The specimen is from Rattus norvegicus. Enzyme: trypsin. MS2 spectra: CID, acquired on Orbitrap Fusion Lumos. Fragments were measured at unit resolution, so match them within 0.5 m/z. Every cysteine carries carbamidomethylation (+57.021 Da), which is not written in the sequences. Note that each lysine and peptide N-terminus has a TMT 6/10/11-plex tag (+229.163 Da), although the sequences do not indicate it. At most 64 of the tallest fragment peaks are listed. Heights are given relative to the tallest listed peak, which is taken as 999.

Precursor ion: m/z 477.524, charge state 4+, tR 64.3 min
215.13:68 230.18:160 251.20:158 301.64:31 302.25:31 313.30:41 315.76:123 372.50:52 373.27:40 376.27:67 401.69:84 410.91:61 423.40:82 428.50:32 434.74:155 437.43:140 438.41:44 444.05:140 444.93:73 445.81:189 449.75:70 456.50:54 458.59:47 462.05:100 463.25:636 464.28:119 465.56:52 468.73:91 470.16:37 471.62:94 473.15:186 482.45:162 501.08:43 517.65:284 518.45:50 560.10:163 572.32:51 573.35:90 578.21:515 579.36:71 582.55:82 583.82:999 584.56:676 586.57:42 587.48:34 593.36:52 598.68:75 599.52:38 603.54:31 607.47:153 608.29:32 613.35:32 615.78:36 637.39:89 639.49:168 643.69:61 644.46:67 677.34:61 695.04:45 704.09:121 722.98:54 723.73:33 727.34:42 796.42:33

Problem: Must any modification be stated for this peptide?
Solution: No modifications to list.

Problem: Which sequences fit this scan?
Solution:
1) RDENEKVDSK, 99%

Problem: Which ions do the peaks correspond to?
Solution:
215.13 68 unknown
230.18 160 unknown
251.20 158 b2++
301.64 31 unknown
302.25 31 unknown
313.30 41 unknown
315.76 123 b3++
372.50 52 unknown
373.27 40 unknown
376.27 67 y1
401.69 84 unknown
410.91 61 unknown
423.40 82 unknown
428.50 32 unknown
434.74 155 unknown
437.43 140 b5++
438.41 44 unknown
444.05 140 b7+++
444.93 73 unknown
445.81 189 unknown
449.75 70 unknown
456.50 54 unknown
458.59 47 unknown
462.05 100 unknown
463.25 636 y2
464.28 119 y2 13C
465.56 52 unknown
468.73 91 unknown
470.16 37 unknown
471.62 94 unknown
473.15 186 unknown
482.45 162 b8+++
501.08 43 unknown
517.65 284 y5++
518.45 50 unknown
560.10 163 unknown
572.32 51 unknown
573.35 90 unknown
578.21 515 y3
579.36 71 y3 13C
582.55 82 y6++
583.82 999 unknown
584.56 676 unknown
586.57 42 unknown
587.48 34 unknown
593.36 52 unknown
598.68 75 unknown
599.52 38 unknown
603.54 31 unknown
607.47 153 unknown
608.29 32 unknown
613.35 32 b3-NH3
615.78 36 unknown
637.39 89 unknown
639.49 168 y7++
643.69 61 unknown
644.46 67 unknown
677.34 61 y4
695.04 45 unknown
704.09 121 y8++
722.98 54 b8++
723.73 33 unknown
727.34 42 unknown
796.42 33 unknown

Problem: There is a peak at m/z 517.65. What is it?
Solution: Peak m/z 517.65 -> y5++: the last 5 residues (KVDSK), charge 2+.

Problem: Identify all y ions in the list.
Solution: y1, y2, y3, y4, y5, y6, y7 and y8.